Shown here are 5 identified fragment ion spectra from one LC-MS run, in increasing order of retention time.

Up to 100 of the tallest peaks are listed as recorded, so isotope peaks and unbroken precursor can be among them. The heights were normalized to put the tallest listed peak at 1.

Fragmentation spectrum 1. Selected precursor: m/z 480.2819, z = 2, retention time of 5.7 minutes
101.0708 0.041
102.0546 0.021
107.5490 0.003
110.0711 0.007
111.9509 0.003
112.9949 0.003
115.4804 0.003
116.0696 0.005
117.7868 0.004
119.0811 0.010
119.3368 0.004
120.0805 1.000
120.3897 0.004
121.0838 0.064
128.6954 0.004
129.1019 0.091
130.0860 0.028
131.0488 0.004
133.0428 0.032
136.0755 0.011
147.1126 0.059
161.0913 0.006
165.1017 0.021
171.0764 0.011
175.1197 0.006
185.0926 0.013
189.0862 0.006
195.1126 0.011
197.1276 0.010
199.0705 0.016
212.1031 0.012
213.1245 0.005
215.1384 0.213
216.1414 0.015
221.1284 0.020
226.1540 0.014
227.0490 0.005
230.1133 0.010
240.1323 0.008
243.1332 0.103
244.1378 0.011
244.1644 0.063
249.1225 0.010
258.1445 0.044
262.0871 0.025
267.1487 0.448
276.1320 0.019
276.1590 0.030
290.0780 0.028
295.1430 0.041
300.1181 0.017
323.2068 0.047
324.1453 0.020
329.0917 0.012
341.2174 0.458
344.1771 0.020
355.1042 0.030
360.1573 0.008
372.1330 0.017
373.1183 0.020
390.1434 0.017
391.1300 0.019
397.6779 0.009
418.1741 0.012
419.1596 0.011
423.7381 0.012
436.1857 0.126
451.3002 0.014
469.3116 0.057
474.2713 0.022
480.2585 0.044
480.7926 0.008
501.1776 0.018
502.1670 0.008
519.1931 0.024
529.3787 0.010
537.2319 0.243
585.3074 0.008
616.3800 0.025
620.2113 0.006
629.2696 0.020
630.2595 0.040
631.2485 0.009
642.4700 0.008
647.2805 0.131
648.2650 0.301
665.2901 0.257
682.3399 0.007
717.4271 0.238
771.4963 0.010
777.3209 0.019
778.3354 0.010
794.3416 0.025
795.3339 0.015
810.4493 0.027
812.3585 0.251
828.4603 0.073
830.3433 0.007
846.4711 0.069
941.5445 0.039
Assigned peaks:
- imm(E), 102.05
- imm(F), 120.08
- imm(F) isotope, 121.08
- y1-18, 129.10
- y1-17, 130.09
- y1, 147.11
- int PP, 195.11
- a2, 215.14
- a2 isotope, 216.14
- int TF-28, 221.13
- y2-18, 226.15
- b2, 243.13
- b2 isotope, 244.14
- y2, 244.16
- int TF, 249.12
- y3-18, 323.21
- y3, 341.22
- b3, 344.18
- y7(2+), 423.74
- y4-18, 451.30
- y4, 469.31
- int TFKP, 474.27
- y5, 616.38
- y6, 717.43
- y7-18, 828.46
- y7, 846.47
Candidate: LETFKPPK
Confidence: 0.99
Other candidates: nothing close

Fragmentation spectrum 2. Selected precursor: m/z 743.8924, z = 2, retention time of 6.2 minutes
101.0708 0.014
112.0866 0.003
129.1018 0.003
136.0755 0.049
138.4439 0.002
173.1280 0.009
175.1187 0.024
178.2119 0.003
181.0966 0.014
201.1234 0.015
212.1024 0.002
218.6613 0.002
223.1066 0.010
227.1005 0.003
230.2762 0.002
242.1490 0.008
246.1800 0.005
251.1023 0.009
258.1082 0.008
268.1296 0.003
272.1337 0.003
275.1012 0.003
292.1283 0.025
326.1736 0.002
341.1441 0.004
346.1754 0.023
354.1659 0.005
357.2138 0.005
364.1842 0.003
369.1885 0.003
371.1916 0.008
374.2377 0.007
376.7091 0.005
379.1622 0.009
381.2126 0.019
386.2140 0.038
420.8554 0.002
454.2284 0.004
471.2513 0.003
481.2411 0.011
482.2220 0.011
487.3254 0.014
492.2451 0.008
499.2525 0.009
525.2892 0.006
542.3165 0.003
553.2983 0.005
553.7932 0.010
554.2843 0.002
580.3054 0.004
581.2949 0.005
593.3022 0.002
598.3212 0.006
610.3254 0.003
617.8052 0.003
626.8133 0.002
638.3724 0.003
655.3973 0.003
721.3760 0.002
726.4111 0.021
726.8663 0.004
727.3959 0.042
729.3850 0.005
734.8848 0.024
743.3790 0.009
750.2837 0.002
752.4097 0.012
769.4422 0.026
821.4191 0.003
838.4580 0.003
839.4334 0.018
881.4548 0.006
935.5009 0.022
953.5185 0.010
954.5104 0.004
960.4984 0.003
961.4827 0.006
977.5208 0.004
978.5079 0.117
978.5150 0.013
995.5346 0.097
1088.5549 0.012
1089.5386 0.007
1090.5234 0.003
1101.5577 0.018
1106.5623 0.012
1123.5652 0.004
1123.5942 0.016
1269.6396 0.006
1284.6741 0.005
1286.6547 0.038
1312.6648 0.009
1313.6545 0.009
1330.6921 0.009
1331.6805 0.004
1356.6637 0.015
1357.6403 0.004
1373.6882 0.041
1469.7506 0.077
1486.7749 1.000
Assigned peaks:
- imm(Q), 101.07
- imm(R-17), 112.09
- imm(Y), 136.08
- a2, 173.13
- y1, 175.12
- b2, 201.12
- y2-17, 272.13
- int PEN, 341.14
- b3-18, 346.18
- b3, 364.18
- y3-17, 369.19
- y6-17(2+), 376.71
- int SYQ, 379.16
- y3, 386.21
- int PENI, 454.23
- b4, 492.25
- y4-17, 525.29
- y4, 542.32
- y9-18(2+), 553.30
- y9-17(2+), 553.79
- int PENIR, 610.33
- y5-17, 638.37
- y5, 655.40
- p-18(2+), 734.88
- y6-17, 752.41
- y6, 769.44
- y7-17, 881.45
- y8-18, 977.52
- y8-17, 978.52
- y8, 995.53
- b9, 1101.56
- y9-17, 1106.56
- y9, 1123.59
- y10-17, 1269.64
- a11, 1284.67
- y10, 1286.65
- b11, 1312.66
- y11-17, 1356.66
- y11, 1373.69
- p, 1486.77
Candidate: ISYQPENIRPNR
Confidence: 0.99
Other candidates: nothing close

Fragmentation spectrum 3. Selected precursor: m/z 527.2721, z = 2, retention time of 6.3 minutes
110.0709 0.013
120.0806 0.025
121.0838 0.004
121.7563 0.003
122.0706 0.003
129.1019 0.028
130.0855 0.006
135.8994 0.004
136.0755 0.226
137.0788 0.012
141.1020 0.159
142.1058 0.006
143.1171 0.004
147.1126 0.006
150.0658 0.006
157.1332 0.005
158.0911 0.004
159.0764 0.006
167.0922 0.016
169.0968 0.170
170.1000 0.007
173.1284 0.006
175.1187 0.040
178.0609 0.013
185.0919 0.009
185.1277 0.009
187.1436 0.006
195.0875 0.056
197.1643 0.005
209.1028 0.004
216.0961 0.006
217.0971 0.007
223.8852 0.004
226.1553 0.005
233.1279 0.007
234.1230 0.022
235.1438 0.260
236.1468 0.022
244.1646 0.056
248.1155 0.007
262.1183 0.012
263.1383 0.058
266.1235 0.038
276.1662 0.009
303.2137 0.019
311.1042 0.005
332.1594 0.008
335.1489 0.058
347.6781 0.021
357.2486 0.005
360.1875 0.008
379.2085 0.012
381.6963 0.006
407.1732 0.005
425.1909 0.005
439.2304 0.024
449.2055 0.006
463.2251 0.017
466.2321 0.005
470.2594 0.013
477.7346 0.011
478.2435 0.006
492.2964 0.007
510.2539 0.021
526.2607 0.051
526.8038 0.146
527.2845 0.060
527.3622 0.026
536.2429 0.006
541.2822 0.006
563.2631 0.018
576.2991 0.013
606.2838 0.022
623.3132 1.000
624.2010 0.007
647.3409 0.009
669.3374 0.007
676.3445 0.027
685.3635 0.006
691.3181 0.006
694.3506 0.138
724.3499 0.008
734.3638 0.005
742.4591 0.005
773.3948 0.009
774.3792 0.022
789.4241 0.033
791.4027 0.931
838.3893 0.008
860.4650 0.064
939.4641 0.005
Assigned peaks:
- imm(Y), 136.08
- imm(Y) isotope, 137.08
- int PA-28, 141.10
- int PA-28 isotope, 142.11
- y1-17, 158.09
- int PA, 169.10
- int PA isotope, 170.10
- y1, 175.12
- int PS, 185.09
- a2, 235.14
- a2 isotope, 236.15
- b2, 263.14
- y2, 276.17
- int YPA, 332.16
- y6(2+), 347.68
- b3, 360.19
- y3, 439.23
- int PSYT, 449.21
- y8(2+), 477.73
- y5-17, 606.28
- y5, 623.31
- y6-18, 676.34
- y6, 694.35
- y7-18, 773.39
- y7-17, 774.38
- y7, 791.40
Candidate: VYPAPSYTR
Confidence: 0.99
Other candidates: nothing close

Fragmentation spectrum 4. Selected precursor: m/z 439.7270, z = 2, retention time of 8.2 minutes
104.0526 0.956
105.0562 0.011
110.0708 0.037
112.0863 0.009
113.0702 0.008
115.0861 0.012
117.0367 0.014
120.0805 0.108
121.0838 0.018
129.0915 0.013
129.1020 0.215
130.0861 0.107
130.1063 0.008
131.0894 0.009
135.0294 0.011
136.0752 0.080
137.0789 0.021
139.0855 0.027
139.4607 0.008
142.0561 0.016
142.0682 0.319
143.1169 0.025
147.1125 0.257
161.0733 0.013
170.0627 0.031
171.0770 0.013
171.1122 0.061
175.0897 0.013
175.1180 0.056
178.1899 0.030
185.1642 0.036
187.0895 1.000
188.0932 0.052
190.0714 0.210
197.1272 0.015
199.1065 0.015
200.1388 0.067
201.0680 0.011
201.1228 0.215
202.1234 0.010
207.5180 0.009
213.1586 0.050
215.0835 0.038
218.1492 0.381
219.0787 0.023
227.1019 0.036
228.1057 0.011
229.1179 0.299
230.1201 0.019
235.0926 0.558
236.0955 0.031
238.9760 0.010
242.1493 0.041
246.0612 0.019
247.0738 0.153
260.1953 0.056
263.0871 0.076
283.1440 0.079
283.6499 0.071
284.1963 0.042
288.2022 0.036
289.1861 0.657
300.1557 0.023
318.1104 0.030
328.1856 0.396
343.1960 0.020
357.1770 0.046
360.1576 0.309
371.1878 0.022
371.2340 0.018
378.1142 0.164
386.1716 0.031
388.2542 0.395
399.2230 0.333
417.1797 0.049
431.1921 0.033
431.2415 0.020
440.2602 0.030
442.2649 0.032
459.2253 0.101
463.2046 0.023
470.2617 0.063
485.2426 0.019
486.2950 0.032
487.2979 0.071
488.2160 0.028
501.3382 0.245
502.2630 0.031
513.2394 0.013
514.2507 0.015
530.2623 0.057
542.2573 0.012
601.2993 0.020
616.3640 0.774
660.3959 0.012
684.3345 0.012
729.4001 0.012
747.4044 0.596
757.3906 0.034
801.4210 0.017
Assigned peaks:
- imm(M), 104.05
- imm(M) isotope, 105.06
- y1-18, 129.10
- y1-17, 130.09
- y1-18 isotope, 130.11
- y1-17 isotope, 131.09
- int VA-28, 143.12
- y1, 147.11
- int VA, 171.11
- int IV-28, 185.16
- y2-18, 200.14
- y2-17, 201.12
- int IV, 213.16
- y2, 218.15
- int MD-28, 219.08
- int DI, 229.12
- int DI isotope, 230.12
- a2, 235.09
- a2 isotope, 236.10
- int VAA, 242.15
- int MD, 247.07
- b2, 263.09
- int IVA, 284.20
- y3, 289.19
- int DIV, 328.19
- int MDI, 360.16
- b3, 378.11
- y4, 388.25
- int DIVA, 399.22
- int MDIV, 459.23
- y5, 501.34
- y6, 616.36
- y7-18, 729.40
- y7, 747.40
Candidate: MMDIVAAK
Confidence: 0.99
Other candidates: nothing close

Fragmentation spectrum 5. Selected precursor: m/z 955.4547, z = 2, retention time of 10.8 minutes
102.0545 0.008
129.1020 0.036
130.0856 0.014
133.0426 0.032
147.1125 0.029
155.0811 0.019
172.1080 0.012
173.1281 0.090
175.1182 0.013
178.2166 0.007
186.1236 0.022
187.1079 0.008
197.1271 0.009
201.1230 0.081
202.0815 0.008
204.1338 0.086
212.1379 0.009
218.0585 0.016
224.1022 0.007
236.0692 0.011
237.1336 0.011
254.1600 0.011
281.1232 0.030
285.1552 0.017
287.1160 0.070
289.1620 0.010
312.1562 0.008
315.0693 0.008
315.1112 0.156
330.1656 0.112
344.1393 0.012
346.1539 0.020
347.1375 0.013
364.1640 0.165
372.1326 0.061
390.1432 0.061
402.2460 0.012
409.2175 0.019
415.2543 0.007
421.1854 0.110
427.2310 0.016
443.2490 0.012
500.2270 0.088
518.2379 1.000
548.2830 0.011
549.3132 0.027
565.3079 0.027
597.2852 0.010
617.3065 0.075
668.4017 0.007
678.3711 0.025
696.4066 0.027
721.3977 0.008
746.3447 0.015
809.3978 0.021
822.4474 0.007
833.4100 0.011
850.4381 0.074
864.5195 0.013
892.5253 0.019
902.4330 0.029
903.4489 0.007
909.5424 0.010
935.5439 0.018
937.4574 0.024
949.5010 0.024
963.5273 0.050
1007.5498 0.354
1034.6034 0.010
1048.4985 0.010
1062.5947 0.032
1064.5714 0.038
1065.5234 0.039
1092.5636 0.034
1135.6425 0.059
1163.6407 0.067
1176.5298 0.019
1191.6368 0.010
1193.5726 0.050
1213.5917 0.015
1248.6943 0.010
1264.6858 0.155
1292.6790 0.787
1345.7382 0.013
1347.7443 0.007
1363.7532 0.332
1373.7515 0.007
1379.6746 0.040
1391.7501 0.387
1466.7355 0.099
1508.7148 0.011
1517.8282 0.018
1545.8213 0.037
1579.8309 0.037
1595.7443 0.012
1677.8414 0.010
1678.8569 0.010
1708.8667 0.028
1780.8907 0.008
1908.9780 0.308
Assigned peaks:
- imm(E), 102.05
- a2, 173.13
- y1, 175.12
- b2, 201.12
- y2, 289.16
- y3, 402.25
- y4, 549.31
- y9(2+), 597.29
- y12-17(2+), 746.34
- y6, 809.40
- y7, 937.46
- y8, 1065.52
- y9, 1193.57
- y11, 1379.67
- y12, 1508.71
- y13, 1595.74
Candidate: LSNSESVQQQMEFLNR
Confidence: 0.90
Other candidates: nothing close

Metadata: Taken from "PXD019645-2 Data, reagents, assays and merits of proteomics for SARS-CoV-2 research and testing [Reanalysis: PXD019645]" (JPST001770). Digestion was done with trypsin. Which instrument? Orbitrap Fusion Lumos.